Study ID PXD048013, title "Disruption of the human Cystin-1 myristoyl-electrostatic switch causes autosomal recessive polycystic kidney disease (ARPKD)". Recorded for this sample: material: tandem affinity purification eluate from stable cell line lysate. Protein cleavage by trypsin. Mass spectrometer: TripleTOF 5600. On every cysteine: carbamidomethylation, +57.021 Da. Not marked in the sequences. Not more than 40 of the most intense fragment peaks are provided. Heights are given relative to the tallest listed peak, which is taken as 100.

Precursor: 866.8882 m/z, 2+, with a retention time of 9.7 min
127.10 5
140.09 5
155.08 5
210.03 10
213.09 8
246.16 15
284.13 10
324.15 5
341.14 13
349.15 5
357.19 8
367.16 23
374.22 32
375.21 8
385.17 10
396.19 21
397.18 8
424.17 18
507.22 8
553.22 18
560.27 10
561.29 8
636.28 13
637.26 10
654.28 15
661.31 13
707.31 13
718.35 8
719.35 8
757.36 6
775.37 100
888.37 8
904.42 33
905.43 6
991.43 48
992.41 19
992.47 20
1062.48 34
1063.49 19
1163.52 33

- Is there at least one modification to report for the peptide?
  Nope.

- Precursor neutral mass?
  The neutral mass is 1731.762 Da, from (m/z − 1.00728) × 2.

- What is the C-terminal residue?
  Arginine (R)

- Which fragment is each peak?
  155.08: internal GP
246.16: y2
341.14: internal GPGE
357.19: y3-NH3
367.16: b4-NH3
374.22: y3
385.17: internal PGET
424.17: b5-NH3
553.22: b6-NH3
560.27: y5
654.28: b7-NH3
718.35: y7
757.36: y8-H2O
775.37: y8
904.42: y9
991.43: y10
1062.48: y11
1163.52: y12

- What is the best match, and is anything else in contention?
  QTGPGETASEGGTADQAR (confident)